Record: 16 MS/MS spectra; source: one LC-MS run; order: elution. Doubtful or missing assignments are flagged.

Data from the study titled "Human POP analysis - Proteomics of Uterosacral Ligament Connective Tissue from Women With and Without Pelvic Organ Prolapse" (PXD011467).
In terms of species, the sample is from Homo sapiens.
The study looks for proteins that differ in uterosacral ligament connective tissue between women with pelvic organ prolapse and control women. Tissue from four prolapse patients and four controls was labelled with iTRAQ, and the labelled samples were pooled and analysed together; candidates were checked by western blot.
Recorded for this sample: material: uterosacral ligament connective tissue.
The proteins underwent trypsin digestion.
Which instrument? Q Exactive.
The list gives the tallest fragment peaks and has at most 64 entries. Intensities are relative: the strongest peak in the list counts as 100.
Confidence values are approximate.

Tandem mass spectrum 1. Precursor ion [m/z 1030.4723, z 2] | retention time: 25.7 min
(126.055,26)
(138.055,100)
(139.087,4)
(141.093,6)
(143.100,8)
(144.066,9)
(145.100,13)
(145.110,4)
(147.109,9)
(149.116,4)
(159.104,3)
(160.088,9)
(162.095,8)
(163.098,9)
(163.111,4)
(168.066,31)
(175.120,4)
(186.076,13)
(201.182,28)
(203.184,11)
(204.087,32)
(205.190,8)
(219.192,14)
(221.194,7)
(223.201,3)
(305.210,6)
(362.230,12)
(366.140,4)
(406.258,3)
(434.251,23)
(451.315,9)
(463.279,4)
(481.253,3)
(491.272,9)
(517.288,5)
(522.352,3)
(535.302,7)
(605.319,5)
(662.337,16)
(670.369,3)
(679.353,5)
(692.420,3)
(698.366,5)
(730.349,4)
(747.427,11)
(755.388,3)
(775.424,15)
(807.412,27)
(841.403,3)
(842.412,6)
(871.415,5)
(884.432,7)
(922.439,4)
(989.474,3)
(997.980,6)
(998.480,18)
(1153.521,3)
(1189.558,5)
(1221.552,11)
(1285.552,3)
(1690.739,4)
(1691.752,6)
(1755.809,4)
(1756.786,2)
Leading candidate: [+304.2054]-ETYGEM[+15.9949]ADC[+57.0215]C[+57.0215]AK[+304.2054] picked at isotope +1, fairly high
Theoretical neutral mass: 2057.9318 Da; Intensity explained: 13%; Protein match: Albumin (ALB, P02768); Protein positions: 106-117; Organism: Homo sapiens; Measured neutral mass: 2058.930 Da (M+1 peak)
Fragment assignments: 305.210 (intact tag), 406.258 (a1), 434.251 (b1), 451.315 (y1), 517.288 (b2-H2O), 522.352 (y2), 535.302 (b2), 670.369 (a3), 698.366 (b3), 755.388 (b4), 842.412 (y4), 884.432 (b5), 1153.521 (b8-CH4SO)

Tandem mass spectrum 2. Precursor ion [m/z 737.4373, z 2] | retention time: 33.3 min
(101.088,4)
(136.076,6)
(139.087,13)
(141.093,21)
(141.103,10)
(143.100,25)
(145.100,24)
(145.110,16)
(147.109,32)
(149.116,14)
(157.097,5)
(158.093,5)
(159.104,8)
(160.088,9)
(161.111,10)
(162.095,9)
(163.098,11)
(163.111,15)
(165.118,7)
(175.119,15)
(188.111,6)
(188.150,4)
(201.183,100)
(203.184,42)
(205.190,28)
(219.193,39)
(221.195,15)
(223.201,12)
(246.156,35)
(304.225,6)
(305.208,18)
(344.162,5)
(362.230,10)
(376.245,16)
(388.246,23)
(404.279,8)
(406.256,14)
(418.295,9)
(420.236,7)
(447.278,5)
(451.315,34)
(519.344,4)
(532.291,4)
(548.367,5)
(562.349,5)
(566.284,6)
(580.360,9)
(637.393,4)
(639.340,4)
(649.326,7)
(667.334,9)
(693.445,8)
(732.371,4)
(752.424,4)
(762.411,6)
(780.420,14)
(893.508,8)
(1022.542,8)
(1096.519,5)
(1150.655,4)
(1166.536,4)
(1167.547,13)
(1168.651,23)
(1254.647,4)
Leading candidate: [+304.2054]-TC[+57.0215]TLLEK[+304.2054] picked at isotope +1, high
Theoretical neutral mass: 1471.8530 Da; Intensity explained: 16%; Protein match: Aspartyl/asparaginyl beta-hydroxylase (ASPH, Q12797); Protein positions: 647-653; Organism: Homo sapiens; Measured neutral mass: 1472.860 Da (M+1 peak)
Fragment assignments: 406.256 (b1), 451.315 (y1), 562.349 (y2-H2O), 566.284 (b2), 580.360 (y2), 639.340 (a3), 649.326 (b3-H2O), 667.334 (b3), 693.445 (y3), 752.424 (a4), 762.411 (b4-H2O), 780.420 (b4), 893.508 (b5), 1022.542 (b6)

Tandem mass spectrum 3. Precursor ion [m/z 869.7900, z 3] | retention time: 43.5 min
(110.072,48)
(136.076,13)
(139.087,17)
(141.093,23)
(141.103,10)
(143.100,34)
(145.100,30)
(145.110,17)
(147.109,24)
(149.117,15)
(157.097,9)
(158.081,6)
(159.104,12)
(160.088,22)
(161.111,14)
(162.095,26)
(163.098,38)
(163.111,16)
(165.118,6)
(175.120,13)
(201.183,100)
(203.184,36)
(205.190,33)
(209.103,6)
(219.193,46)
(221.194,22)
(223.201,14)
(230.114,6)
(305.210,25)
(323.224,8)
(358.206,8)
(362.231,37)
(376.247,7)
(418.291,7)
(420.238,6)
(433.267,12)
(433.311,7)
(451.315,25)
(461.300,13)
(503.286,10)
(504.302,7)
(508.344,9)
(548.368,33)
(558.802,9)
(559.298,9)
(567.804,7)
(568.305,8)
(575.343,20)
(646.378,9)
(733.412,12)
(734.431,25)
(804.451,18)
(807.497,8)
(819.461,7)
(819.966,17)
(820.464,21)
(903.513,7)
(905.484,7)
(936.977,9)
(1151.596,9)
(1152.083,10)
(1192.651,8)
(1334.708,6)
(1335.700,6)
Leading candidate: [+304.2054]-GVNTGAVGSYIYDRDPEGK[+304.2054] picked at isotope +1, high
Theoretical neutral mass: 2605.3598 Da; Intensity explained: 21%; Protein match: Cysteine-rich protein 2 (CRIP2, P52943); Protein positions: 187-205; Organism: Homo sapiens; Measured neutral mass: 2606.348 Da (M+1 peak)
Fragment assignments: 136.076 (immonium Y), 305.210 (intact tag), 362.231 (b1), 433.311 (a2), 451.315 (y1), 461.300 (b2), 503.286 (y6^2), 508.344 (y2), 575.343 (b3), 733.412 (b5), 734.431 (y4), 804.451 (b6), 903.513 (b7), 936.977 (b15^2)

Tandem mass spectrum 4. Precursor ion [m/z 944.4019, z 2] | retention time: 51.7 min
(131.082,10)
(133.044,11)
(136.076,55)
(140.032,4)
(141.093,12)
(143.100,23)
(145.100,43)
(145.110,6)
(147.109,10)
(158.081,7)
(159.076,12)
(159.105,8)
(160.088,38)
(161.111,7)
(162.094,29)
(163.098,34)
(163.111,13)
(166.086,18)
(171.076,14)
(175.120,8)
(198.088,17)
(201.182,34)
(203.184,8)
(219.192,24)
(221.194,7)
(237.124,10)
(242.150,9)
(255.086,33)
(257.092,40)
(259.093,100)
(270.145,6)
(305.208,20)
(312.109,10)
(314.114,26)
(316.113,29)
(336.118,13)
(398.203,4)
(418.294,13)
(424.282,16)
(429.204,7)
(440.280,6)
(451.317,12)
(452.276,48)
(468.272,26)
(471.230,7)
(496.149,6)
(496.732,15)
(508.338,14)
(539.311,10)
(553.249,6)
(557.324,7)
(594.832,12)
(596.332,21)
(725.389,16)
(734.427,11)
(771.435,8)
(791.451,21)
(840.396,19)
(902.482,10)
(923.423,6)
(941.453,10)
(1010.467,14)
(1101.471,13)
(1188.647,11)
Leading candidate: [+304.2054]-YQEDTC[+57.0215]YGDAGSAF, fairly high
Theoretical neutral mass: 1886.7936 Da; Error: -2.3 ppm; Intensity explained: 18%; Measured neutral mass: 1886.789 Da
Fragment assignments: 133.044 (immonium C(cam)), 136.076 (immonium Y), 166.086 (y1), 237.124 (y2), 440.280 (a1), 468.272 (b1), 596.332 (b2), 725.389 (b3), 840.396 (b4), 941.453 (b5), 1101.471 (b6)

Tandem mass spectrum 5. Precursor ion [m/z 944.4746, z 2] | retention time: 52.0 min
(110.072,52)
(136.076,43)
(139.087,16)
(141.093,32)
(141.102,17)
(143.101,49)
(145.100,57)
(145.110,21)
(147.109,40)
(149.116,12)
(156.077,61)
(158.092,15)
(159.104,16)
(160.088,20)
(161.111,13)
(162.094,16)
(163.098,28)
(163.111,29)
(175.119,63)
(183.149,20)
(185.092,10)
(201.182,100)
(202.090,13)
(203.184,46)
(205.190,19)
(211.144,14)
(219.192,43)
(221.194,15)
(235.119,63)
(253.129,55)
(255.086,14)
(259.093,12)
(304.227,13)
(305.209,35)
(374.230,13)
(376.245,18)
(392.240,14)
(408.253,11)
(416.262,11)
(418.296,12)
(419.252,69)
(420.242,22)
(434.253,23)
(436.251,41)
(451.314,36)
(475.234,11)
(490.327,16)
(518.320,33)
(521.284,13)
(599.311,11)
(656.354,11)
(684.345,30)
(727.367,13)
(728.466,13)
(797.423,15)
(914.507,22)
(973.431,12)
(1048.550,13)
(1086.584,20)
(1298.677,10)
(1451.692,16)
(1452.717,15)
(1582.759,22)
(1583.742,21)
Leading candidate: [+304.2054]-MYQMDIQQELQR picked at isotope +1, high
Theoretical neutral mass: 1885.9333 Da; Intensity explained: 16%; Protein match: Apolipoprotein B-100 (APOB, P04114); Protein positions: 2523-2534; Organism: Homo sapiens; Measured neutral mass: 1886.935 Da (M+1 peak)
Fragment assignments: 136.076 (immonium Y), 158.092 (y1-NH3), 175.119 (y1), 408.253 (a1), 416.262 (y3), 436.251 (b1), 599.311 (b2), 727.367 (b3), 914.507 (y7), 973.431 (b5), 1451.692 (y11)

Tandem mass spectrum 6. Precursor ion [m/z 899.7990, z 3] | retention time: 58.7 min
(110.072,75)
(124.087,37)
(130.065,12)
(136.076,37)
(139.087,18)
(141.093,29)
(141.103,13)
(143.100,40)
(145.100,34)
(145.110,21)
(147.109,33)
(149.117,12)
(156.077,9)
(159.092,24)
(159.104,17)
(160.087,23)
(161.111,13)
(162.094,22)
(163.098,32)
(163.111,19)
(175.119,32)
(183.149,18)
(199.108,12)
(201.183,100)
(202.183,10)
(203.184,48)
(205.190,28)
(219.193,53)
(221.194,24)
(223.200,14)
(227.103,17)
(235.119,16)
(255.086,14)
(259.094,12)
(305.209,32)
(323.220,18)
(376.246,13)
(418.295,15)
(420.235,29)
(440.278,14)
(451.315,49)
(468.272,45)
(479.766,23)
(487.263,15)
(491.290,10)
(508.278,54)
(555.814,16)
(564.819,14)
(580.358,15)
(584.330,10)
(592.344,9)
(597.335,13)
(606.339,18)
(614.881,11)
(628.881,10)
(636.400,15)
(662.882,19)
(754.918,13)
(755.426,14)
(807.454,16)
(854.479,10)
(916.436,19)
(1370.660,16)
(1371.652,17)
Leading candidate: [+304.2054]-DK[+304.2054]EETLPLEDGWWGPGTR picked at isotope +3, medium
Measured neutral mass: 2696.375 Da (M+3 peak)
Fragment assignments: 159.092 (immonium W), 175.119 (y1), 420.235 (b1), 487.263 (y5), 491.290 (b3^2), 555.814 (b4^2), 597.335 (b5-H2O^2), 606.339 (b5^2), 662.882 (b6^2), 916.436 (y8), 1370.660 (y12), 1371.652 (y12 isotope)

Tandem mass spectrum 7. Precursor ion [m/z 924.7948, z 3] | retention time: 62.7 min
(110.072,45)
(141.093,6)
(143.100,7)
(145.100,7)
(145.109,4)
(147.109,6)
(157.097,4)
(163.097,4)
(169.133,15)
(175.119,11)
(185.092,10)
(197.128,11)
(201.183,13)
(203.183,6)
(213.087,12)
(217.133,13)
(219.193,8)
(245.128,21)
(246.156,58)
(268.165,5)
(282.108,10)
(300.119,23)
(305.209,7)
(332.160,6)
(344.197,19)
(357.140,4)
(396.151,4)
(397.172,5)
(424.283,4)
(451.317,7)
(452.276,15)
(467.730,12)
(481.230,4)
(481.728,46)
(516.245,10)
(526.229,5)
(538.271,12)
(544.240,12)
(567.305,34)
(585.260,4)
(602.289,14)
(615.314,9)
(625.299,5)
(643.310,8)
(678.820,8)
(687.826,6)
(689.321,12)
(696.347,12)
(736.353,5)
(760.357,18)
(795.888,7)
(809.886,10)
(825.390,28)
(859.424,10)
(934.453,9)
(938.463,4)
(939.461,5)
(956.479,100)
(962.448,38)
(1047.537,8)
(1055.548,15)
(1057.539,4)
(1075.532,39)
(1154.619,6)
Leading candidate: [+304.2054]-FN[+0.9840]EEHIPDSPFVVPVASPSGDAR, high
Theoretical neutral mass: 2771.3709 Da; Error: -3.0 ppm; Intensity explained: 86%; Protein match: Filamin-A (FLNA, P21333); Protein positions: 2311-2333; Organism: Homo sapiens; Measured neutral mass: 2771.363 Da
Fragment assignments: 110.072 (immonium H), 157.097 (internal SP-CO), 169.133 (internal VP-CO), 175.119 (y1), 185.092 (internal SP), 197.128 (internal VP), 213.087 (internal PD), 217.133 (internal PF-CO), 245.128 (internal PF), 246.156 (y2), 268.165 (internal PVA), 282.108 (internal PDS-H2O), 300.119 (internal PDS), 305.209 (intact tag), 332.160 (internal SPF), 344.197 (internal PFV), 357.140 (internal PSGD), 396.151 (internal EEH), 397.172 (internal PDSP), 424.283 (a1), 452.276 (b1), 481.728 (b5^2), 538.271 (b6^2), 544.240 (internal PDSPF), 567.305 (b2), 585.260 (y6-NH3), 602.289 (y6), 643.310 (internal PDSPFV), 678.820 (b9-H2O^2), 687.826 (b9^2), 689.321 (y7), 696.347 (b3), 736.353 (b10^2), 760.357 (y8), 809.886 (b11^2), 825.390 (b4), 859.424 (y9), 934.453 (a5), 938.463 (y10-H2O), 939.461 (y10-NH3), 956.479 (y10), 962.448 (b5), 1047.537 (a6), 1055.548 (y11), 1075.532 (b6), 1154.619 (y12)

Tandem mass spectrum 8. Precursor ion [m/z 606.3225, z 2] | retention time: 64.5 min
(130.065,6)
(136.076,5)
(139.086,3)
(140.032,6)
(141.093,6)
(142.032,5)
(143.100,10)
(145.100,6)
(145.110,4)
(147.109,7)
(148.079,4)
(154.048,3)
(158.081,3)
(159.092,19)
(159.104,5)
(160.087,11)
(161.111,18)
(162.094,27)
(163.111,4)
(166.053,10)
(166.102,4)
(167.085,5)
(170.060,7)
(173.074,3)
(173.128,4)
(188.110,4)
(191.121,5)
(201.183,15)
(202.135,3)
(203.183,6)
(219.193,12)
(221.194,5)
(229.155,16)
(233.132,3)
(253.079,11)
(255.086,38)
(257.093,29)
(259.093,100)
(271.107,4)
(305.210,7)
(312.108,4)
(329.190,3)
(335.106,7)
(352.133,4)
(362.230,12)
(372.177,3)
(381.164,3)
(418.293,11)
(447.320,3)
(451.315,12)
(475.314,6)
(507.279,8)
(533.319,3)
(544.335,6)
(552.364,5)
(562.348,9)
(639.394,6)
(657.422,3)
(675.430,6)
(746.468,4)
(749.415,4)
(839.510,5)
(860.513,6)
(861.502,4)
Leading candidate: [+304.2054]-GISLANWM[+15.9949], fairly high
Theoretical neutral mass: 1210.6323 Da; Error: -1.5 ppm; Intensity explained: 17%; Protein match: Lysozyme C (LYZ, P61626); Protein positions: 40-47; Organism: Homo sapiens; Measured neutral mass: 1210.630 Da
Fragment assignments: 159.092 (immonium W), 166.053 (y1), 305.210 (intact tag), 352.133 (y2), 362.230 (b1), 447.320 (a2), 475.314 (b2), 544.335 (b3-H2O), 562.348 (b3), 657.422 (b4-H2O), 675.430 (b4), 746.468 (b5), 860.513 (b6)

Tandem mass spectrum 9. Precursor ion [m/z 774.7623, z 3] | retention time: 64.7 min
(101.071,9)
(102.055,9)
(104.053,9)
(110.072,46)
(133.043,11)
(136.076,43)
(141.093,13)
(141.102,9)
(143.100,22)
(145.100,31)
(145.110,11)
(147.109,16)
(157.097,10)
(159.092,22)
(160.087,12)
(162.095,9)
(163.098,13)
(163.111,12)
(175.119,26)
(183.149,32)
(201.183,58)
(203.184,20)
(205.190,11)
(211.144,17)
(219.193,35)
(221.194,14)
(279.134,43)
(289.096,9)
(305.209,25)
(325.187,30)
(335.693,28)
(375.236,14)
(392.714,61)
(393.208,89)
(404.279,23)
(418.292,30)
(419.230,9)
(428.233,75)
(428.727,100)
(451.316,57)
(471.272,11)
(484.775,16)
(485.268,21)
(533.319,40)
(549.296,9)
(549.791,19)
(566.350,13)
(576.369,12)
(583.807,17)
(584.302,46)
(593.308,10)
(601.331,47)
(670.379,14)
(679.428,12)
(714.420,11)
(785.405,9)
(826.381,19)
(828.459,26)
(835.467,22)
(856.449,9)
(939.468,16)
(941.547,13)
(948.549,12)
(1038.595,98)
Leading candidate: [+304.2054]-VTAMQLYEC[+57.0215]QLIDK[+304.2054] picked at isotope +2, low
Measured neutral mass: 2321.265 Da (M+2 peak)
Fragment assignments: 101.071 (immonium Q), 102.055 (immonium E), 104.053 (immonium M), 133.043 (immonium C(cam)), 136.076 (immonium Y), 404.279 (b1), 451.316 (y1), 566.350 (y2), 576.369 (b3), 679.428 (y3), 835.467 (b5), 948.549 (b6)

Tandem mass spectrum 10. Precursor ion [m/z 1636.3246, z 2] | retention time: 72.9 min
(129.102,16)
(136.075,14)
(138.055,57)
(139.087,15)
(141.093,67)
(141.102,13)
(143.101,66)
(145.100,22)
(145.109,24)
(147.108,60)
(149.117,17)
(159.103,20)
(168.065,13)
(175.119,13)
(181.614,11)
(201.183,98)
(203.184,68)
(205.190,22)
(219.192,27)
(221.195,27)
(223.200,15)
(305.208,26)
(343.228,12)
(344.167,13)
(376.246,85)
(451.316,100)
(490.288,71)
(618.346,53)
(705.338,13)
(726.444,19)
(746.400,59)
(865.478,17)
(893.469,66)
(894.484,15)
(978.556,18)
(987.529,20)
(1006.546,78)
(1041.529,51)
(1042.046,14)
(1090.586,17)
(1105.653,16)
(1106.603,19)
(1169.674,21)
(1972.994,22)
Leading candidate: [+304.2054]-ANQQFLVYC[+57.0215]EIDGSGNGWTVFQK[+304.2054] picked at isotope +2, medium or [+304.2054]-ANQQFLVYC[+57.0215]EIDGSGN[+0.9840]GWTVFQK[+304.2054] picked at isotope +1, very low
The 1 Da shift has two readings: isotope or deamidation.
Protein match: Fibrinogen gamma chain (FGG, P02679); Protein positions: 200-222; Organism: Homo sapiens; Measured neutral mass: 3270.635 Da (M+2 peak)
Fragment assignments (first sequence): 136.075 (immonium Y), 305.208 (intact tag), 376.246 (b1), 451.316 (y1), 490.288 (b2), 618.346 (b3), 726.444 (y3), 746.400 (b4), 865.478 (a5), 893.469 (b5), 978.556 (a6), 1006.546 (b6), 1169.674 (y7)

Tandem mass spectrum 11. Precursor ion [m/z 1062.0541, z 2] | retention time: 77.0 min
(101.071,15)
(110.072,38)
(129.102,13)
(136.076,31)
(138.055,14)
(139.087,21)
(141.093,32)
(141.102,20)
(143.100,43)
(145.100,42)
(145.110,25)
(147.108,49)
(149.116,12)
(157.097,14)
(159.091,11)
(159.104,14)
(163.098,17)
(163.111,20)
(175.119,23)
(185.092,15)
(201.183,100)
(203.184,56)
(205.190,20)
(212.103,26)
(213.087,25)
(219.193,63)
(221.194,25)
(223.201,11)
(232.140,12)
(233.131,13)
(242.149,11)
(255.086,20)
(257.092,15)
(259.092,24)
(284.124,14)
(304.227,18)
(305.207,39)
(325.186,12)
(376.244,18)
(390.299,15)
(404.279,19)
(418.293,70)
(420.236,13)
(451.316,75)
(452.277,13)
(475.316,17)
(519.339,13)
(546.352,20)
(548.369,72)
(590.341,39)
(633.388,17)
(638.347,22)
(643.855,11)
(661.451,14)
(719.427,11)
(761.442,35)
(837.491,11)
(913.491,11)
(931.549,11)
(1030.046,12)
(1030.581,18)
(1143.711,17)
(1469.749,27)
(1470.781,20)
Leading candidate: [+304.2054]-LGN[+0.9840]GVQC[+57.0215]LAM[+15.9949]GWGLLGR, low
Measured neutral mass: 2122.094 Da
Fragment assignments: 101.071 (immonium Q), 159.091 (immonium W), 175.119 (y1), 232.140 (y2), 390.299 (a1), 418.293 (b1), 475.316 (b2), 590.341 (b3), 1030.046 (p-CH4SO^2)

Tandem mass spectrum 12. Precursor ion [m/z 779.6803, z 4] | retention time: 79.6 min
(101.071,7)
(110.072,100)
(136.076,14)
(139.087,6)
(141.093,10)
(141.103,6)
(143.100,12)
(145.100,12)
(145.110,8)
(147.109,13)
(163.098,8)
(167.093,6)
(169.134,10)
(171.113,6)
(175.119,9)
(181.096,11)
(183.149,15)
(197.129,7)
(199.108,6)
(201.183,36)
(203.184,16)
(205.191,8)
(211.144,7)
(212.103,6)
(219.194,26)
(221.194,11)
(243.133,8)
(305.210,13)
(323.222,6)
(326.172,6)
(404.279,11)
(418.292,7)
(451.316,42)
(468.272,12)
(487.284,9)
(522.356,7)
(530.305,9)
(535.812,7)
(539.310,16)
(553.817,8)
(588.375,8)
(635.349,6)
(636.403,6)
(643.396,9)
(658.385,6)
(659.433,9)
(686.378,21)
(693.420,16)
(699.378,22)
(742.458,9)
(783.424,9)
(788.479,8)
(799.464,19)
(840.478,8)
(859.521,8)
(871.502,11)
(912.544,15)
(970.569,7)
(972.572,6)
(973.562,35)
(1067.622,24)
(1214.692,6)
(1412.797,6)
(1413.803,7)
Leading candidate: [+304.2054]-YAFLLHGYQPAHPTFPVEVLINAGR picked at isotope +1, high
Theoretical neutral mass: 3113.6758 Da; Intensity explained: 48%; Protein match: Laminin subunit alpha-5 (LAMA5, O15230); Protein positions: 1299-1323; Organism: Homo sapiens; Measured neutral mass: 3114.692 Da (M+1 peak)
Fragment assignments: 101.071 (immonium Q), 110.072 (immonium H), 136.076 (immonium Y), 169.134 (internal PV-CO), 171.113 (internal PT-CO), 175.119 (y1), 181.096 (internal PT-H2O), 197.129 (internal PV), 199.108 (internal PT), 326.172 (internal PVE), 468.272 (b1), 530.305 (y5), 539.310 (b2), 553.817 (b7^2), 635.349 (b8^2), 643.396 (y6), 686.378 (b3), 699.378 (b9^2), 742.458 (y7), 783.424 (b11^2), 799.464 (b4), 871.502 (y8), 912.544 (b5), 970.569 (y9), 1067.622 (y10), 1214.692 (y11), 1412.797 (y13), 1413.803 (y13 isotope)

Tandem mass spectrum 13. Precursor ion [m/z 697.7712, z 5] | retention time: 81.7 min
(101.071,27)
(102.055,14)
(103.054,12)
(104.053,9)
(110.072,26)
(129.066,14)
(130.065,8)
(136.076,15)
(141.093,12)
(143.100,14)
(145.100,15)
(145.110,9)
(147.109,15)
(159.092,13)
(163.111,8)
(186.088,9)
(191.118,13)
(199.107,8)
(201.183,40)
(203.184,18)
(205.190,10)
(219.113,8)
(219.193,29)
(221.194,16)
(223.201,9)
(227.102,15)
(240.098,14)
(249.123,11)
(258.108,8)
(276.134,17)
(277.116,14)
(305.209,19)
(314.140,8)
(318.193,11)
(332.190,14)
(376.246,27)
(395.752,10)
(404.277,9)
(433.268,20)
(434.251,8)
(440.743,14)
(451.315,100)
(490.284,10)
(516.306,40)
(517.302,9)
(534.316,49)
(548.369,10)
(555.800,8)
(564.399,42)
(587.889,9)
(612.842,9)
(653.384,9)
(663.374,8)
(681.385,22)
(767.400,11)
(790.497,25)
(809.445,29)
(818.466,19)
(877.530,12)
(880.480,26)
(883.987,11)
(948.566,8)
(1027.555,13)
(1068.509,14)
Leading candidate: [+304.2054]-AGTFQAFEQFGQQLLAHGHYASPEIK[+304.2054] picked at isotope +1, fairly high
Theoretical neutral mass: 3482.8196 Da; Intensity explained: 60%; Protein match: Spectrin alpha chain, non-erythrocytic 1 (SPTAN1, Q13813); Protein positions: 1392-1417; Organism: Homo sapiens; Measured neutral mass: 3483.820 Da (M+1 peak)
Fragment assignments: 101.071 (immonium Q), 102.055 (immonium E), 110.072 (immonium H), 136.076 (immonium Y), 186.088 (internal GQ), 191.118 (internal AF-CO), 199.107 (internal PE-CO), 219.113 (internal AF), 227.102 (internal PE), 240.098 (internal EQ-H2O), 249.123 (internal TF), 258.108 (internal EQ), 276.134 (internal FQ), 277.116 (internal FE), 305.209 (intact tag), 376.246 (b1), 395.752 (y4^2), 433.268 (b2), 451.315 (y1), 516.306 (b3-H2O), 534.316 (b3), 564.399 (y2), 663.374 (b4-H2O), 681.385 (b4), 790.497 (y4), 809.445 (b5), 877.530 (y5), 880.480 (b6), 948.566 (y6), 1027.555 (b7)

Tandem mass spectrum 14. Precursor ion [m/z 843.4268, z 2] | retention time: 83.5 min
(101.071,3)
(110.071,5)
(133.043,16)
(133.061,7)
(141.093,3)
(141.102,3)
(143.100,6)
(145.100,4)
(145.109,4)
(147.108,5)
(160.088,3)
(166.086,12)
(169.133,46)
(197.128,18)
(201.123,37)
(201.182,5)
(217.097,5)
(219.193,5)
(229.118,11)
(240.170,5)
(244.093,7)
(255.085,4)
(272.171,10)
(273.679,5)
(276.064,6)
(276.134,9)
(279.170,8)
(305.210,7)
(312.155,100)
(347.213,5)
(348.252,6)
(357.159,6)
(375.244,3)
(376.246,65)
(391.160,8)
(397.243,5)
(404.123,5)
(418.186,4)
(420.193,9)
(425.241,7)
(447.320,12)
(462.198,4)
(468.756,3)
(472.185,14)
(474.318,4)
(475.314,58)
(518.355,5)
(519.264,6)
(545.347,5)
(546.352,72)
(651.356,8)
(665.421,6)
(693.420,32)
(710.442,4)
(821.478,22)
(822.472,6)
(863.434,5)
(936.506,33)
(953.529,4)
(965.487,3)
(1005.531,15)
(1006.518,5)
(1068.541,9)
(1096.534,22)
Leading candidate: [+304.2054]-AVAFQDC[+57.0215]PVDLF, high
Theoretical neutral mass: 1684.8437 Da; Error: -2.8 ppm; Intensity explained: 78%; Protein match: Collagen alpha-1(VI) chain (COL6A1, P12109); Protein positions: 28-39; Organism: Homo sapiens; Measured neutral mass: 1684.839 Da
Fragment assignments: 101.071 (immonium Q), 133.043 (immonium C(cam)), 166.086 (y1), 169.133 (internal PV-CO), 197.128 (internal PV), 201.123 (internal DL-CO), 229.118 (internal DL), 244.093 (internal QD), 276.064 (internal DC[+57.0215]), 276.134 (internal FQ), 279.170 (y2), 305.210 (intact tag), 312.155 (internal PVD), 348.252 (a1), 357.159 (internal C[+57.0215]PV), 376.246 (b1), 391.160 (internal FQD), 404.123 (internal QDC[+57.0215]), 447.320 (a2), 462.198 (internal AFQD), 472.185 (internal DC[+57.0215]PV), 475.314 (b2), 518.355 (a3), 546.352 (b3), 665.421 (a4), 693.420 (b4), 821.478 (b5), 936.506 (b6), 1068.541 (a7), 1096.534 (b7)

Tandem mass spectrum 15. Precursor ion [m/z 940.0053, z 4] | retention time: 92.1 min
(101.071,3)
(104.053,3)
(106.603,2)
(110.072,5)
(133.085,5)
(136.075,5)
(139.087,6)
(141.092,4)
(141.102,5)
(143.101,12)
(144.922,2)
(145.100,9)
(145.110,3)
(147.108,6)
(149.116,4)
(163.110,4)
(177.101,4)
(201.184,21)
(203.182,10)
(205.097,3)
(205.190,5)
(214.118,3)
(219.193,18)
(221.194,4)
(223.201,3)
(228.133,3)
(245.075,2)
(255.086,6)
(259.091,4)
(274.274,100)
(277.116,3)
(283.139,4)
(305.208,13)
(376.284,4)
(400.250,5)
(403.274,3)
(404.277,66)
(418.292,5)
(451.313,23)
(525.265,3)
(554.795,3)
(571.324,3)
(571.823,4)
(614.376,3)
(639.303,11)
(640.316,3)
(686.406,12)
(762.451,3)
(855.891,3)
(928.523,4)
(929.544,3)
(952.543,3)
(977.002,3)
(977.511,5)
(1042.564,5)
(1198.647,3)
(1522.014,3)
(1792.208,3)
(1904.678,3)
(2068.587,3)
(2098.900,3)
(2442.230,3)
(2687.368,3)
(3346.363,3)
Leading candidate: [+304.2054]-VPANLENVGFEVQTAEDDLK[+304.2054]TDFYK[+304.2054] picked at isotope +2, fairly high
Theoretical neutral mass: 3753.9869 Da; Intensity explained: 32%; Protein match: Complement component C6 (C6, P13671); Protein positions: 232-256; Organism: Homo sapiens; Measured neutral mass: 3755.992 Da (M+2 peak)
Fragment assignments: 101.071 (immonium Q), 136.075 (immonium Y), 305.208 (intact tag), 376.284 (a1), 404.277 (b1), 451.313 (y1), 614.376 (y2), 639.303 (internal PANLEN), 686.406 (b4), 928.523 (b6), 977.002 (y11^2), 977.511 (y5), 1042.564 (b7), 1198.647 (b9)

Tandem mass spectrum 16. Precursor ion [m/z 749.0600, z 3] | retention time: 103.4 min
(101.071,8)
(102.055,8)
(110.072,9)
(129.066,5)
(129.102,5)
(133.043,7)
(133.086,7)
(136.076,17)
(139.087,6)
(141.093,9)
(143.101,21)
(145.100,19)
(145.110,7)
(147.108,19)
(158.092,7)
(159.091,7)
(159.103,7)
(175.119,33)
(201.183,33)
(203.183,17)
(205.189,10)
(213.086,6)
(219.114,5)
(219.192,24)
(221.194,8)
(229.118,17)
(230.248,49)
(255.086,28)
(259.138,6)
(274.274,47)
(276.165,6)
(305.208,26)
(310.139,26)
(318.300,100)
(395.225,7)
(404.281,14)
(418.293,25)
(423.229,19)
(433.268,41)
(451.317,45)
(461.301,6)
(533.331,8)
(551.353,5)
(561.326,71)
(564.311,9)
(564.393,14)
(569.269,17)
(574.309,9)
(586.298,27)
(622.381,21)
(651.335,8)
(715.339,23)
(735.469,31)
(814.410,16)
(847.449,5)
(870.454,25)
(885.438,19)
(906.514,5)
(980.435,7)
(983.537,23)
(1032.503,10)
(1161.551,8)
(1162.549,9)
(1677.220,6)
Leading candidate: [+304.2054]-QQPPDLVEFAVEYFTR picked at isotope +2, high
Theoretical neutral mass: 2242.1577 Da; Intensity explained: 40%; Protein match: cAMP-dependent protein kinase type II-alpha regulatory subunit (PRKAR2A, P13861); Protein positions: 24-39; Organism: Homo sapiens; Measured neutral mass: 2244.158 Da (M+2 peak)
Fragment assignments: 101.071 (immonium Q), 102.055 (immonium E), 136.076 (immonium Y), 158.092 (y1-NH3), 175.119 (y1), 259.138 (y2-NH3), 276.165 (y2), 305.208 (intact tag), 310.139 (internal PPD), 423.229 (y3), 433.268 (b1), 533.331 (a2), 561.326 (b2), 569.269 (y4-NH3), 586.298 (y4), 651.335 (internal PPDLVE), 715.339 (y5), 814.410 (y6), 870.454 (b5), 885.438 (y7), 983.537 (b6), 1032.503 (y8), 1161.551 (y9), 1162.549 (y9 isotope)